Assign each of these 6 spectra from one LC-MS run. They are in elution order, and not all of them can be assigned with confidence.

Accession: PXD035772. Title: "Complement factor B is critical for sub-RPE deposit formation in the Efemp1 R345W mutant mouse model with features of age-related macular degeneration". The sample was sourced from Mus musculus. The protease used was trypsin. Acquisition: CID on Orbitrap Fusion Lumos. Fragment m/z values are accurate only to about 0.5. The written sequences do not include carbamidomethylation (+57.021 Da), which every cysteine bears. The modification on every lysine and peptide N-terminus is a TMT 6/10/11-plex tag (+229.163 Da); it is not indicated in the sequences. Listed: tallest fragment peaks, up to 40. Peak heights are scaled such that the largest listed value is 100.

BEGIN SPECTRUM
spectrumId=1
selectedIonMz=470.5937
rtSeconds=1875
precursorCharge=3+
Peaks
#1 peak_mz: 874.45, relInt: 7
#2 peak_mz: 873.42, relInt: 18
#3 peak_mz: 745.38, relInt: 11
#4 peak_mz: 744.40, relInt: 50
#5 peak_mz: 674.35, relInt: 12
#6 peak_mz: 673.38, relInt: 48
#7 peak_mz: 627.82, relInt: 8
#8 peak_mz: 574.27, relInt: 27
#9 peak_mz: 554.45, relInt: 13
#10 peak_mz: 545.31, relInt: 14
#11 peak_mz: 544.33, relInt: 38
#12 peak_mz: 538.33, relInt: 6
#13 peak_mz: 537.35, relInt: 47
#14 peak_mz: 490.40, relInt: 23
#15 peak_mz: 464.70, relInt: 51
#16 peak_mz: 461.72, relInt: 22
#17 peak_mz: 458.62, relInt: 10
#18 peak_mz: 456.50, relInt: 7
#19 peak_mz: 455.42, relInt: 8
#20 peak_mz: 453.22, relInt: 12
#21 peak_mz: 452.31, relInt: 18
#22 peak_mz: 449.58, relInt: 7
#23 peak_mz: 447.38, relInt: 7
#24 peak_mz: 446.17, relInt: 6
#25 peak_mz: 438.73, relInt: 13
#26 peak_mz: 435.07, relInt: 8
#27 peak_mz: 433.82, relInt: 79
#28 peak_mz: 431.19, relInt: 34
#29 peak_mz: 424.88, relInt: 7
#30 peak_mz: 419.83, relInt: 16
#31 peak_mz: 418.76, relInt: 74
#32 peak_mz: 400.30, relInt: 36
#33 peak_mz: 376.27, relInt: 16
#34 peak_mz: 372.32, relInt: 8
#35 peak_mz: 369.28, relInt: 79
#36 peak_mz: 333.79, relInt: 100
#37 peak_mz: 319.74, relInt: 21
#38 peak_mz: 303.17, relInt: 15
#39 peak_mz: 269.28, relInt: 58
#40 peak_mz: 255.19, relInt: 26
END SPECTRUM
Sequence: GLHEAELQQR
Reliability: confident
Could also be: nothing close
Formula: C57[13C]4H101N18[15N]O19; Calculated mass: 1408.7626 Da; Protein match: Centrosomal protein of 131 kDa (Cep131, Q62036); Location: 708-717; Taxon: Mus musculus
Ion assignments: 269.28 (b3(2+)) | 303.17 (y2) | 333.79 (b4(2+)) | 369.28 (b5(2+)) | 372.32 (a2) | 400.30 (b2) | 424.88 (b6-H2O(2+)) | 431.19 (y3) | 433.82 (b6(2+)) | 464.70 (precursor-H2O(3+)) | 490.40 (b7(2+)) | 537.35 (b3) | 538.33 (b3+i) | 544.33 (y4) | 545.31 (y4+i) | 554.45 (b8(2+)) | 673.38 (y5) | 674.35 (y5+i) | 744.40 (y6) | 745.38 (y6+i) | 873.42 (y7) | 874.45 (y7+i)

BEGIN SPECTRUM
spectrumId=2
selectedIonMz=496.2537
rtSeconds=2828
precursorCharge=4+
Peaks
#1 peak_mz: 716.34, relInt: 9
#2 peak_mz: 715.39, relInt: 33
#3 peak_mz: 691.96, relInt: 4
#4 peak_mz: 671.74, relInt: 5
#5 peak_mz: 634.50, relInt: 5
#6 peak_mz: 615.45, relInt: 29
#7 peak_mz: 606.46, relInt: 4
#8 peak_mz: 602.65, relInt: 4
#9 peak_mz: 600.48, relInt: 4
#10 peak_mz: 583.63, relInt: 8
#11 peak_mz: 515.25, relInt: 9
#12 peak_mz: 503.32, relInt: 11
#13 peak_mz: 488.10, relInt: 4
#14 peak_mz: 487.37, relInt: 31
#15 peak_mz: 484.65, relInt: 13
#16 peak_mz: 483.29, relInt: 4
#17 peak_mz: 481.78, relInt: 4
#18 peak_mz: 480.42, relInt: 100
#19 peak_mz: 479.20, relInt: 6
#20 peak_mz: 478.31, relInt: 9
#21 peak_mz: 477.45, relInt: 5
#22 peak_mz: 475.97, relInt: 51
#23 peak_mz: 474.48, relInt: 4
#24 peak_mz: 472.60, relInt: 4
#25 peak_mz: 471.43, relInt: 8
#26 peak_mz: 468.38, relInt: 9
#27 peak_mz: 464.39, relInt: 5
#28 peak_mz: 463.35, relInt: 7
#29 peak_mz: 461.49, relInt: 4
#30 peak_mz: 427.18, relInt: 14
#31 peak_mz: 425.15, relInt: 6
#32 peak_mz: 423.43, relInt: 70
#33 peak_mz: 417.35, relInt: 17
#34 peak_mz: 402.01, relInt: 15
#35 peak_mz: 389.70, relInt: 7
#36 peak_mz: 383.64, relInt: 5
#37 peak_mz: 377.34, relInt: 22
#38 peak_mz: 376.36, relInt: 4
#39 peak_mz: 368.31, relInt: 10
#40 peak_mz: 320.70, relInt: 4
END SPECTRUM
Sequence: EQLDTHM[Oxidation]ELHSQLR
Reliability: confident
Could also be: nothing close
Formula: C80[13C]4H137N24[15N]O28S; Calculated mass: 1980.9890 Da; Protein match: Microtubule-actin cross-linking factor 1, isoforms 6/7 (Macf1, Q69ZZ9); Location: 2289-2302; Taxon: Mus musculus
Ion assignments: 377.34 (y6(2+)) | 423.43 (y10(3+)) | 487.37 (b2) | 503.32 (y4) | 515.25 (y8(2+)) | 600.48 (b3) | 615.45 (b8(2+)) | 634.50 (y10(2+)) | 691.96 (y11(2+)) | 715.39 (b4) | 716.34 (b4+i)

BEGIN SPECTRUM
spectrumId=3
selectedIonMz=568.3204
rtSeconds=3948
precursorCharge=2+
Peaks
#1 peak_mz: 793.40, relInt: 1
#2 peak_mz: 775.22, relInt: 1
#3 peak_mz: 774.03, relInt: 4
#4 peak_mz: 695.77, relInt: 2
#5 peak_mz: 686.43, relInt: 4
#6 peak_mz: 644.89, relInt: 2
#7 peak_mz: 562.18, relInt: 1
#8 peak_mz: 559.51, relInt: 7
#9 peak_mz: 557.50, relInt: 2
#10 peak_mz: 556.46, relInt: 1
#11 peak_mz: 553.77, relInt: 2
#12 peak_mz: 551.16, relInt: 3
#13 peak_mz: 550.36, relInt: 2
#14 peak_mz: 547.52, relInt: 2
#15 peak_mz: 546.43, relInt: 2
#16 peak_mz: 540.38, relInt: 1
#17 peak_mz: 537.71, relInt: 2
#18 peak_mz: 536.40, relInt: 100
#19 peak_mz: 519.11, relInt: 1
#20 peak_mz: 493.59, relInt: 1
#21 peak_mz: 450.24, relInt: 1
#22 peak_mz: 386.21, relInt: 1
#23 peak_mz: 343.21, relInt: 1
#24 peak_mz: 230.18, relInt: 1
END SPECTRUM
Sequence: LTLEM[Oxidation]QR
Reliability: probable
Could also be: nothing close
Formula: C45[13C]4H87N12[15N]O15S; Calculated mass: 1134.6270 Da; Protein match: Proline dehydrogenase 1, mitochondrial (Prodh, Q9WU79); Location: 392-398; Taxon: Mus musculus
Ion assignments: 450.24 (y3) | 557.50 (b3) | 559.51 (precursor-H2O(2+)) | 686.43 (b4)

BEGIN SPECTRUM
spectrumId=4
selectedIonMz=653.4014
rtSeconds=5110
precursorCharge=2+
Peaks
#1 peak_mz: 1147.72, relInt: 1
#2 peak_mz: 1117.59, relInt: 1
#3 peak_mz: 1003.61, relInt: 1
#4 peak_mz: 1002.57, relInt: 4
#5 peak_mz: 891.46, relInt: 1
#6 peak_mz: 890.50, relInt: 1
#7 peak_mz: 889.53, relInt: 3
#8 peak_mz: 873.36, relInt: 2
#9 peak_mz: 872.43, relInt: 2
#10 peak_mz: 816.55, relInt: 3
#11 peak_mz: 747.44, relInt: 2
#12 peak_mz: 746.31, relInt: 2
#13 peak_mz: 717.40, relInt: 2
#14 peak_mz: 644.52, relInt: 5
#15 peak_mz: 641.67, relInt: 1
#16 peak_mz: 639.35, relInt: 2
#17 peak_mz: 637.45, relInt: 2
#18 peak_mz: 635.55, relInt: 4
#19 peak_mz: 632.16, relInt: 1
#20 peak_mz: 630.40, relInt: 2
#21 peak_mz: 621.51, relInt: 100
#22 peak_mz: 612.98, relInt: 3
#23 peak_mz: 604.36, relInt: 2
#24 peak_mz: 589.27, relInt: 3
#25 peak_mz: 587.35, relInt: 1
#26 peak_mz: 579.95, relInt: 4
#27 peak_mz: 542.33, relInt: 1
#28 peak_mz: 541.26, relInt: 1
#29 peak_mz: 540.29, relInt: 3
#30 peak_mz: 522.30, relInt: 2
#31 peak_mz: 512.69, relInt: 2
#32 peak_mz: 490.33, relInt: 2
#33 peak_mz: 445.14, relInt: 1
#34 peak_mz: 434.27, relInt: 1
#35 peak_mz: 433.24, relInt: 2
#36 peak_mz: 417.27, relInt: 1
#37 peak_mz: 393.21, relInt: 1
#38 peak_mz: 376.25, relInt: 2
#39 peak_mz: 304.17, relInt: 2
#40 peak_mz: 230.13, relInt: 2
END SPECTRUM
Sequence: M[Oxidation]IVLNNK
Reliability: likely
Could also be: LM[Oxidation]NIVNK (unlikely)
The fragments do not clearly separate these candidates.
Ion assignments (top candidate): 376.25 (y1) | 589.27 (b3) | 604.36 (y3) | 644.52 (precursor-H2O(2+))

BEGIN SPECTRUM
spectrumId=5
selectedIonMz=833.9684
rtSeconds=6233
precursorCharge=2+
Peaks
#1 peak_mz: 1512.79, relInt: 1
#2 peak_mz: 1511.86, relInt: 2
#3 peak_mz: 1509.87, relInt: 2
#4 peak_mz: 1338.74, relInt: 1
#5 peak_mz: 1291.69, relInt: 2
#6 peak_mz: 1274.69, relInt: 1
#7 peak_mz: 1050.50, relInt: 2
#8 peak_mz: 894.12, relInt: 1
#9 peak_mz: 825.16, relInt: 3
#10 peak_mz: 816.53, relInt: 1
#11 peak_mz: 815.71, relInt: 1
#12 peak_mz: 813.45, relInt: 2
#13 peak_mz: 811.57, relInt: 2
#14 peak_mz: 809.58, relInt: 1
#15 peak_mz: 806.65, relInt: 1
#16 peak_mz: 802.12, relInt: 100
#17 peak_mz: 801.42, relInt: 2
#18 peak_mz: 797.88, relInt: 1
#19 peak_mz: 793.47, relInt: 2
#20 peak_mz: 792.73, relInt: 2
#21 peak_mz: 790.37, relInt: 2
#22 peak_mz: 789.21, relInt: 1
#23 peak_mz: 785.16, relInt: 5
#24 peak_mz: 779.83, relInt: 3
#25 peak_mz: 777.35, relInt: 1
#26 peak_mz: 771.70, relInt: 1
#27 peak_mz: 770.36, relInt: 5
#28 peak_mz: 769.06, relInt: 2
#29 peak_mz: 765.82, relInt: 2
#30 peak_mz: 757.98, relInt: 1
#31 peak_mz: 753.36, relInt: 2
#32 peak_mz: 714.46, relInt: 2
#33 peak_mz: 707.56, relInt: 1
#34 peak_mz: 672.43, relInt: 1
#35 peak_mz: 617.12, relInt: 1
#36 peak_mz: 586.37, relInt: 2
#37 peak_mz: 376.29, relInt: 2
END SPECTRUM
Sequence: VQEQVM[Oxidation]MTVK
Reliability: likely
Could also be: VQEQVMM[Oxidation]TVK (unlikely)
Too few site-determining ions to place the modification firmly.
Protein match: Plakophilin-1 (Pkp1, P97350); Location: 41-50; Taxon: Mus musculus
Ion assignments (top candidate): 376.29 (y1) | 586.37 (b3) | 714.46 (b4) | 813.45 (b5) | 825.16 (precursor-H2O(2+)) | 1291.69 (b9)

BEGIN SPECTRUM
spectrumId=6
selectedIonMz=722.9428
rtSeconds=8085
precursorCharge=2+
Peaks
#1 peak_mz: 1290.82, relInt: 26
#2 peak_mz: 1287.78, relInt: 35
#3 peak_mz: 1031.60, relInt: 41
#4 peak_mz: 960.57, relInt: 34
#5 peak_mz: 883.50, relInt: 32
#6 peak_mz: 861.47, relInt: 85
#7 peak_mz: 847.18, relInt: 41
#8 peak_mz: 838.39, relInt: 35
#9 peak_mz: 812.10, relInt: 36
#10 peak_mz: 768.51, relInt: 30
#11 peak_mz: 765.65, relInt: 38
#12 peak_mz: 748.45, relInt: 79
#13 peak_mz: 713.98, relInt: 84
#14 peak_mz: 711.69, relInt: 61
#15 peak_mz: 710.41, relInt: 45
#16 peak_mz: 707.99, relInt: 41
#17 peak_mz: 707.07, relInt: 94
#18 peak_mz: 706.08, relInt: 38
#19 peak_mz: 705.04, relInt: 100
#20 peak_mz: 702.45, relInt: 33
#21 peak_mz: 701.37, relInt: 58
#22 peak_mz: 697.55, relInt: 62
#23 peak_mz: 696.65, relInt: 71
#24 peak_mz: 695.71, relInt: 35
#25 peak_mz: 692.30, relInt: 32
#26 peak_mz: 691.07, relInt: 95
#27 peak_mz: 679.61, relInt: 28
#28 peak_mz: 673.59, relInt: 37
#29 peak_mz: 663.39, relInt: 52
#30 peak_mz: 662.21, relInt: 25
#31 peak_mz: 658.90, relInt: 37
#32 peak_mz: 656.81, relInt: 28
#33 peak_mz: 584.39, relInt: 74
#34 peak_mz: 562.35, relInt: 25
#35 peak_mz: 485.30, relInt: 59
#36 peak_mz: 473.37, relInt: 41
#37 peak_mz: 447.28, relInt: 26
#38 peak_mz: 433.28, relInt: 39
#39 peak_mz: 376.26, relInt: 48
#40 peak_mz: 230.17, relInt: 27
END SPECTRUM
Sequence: ALAVLGEEGK
Reliability: confident
Could also be: nothing close
Formula: C59[13C]8H115N13[15N]2O19; Calculated mass: 1443.8703 Da; Protein match: BLOC-2 complex member HPS6 (Hps6, Q8BLY7); Location: 608-617; Taxon: Mus musculus
Ion assignments: 376.26 (y1) | 433.28 (y2) | 485.30 (b3) | 562.35 (y3) | 584.39 (b4) | 713.98 (precursor-H2O(2+)) | 748.45 (y5) | 861.47 (y6) | 883.50 (b7) | 960.57 (y7) | 1031.60 (y8)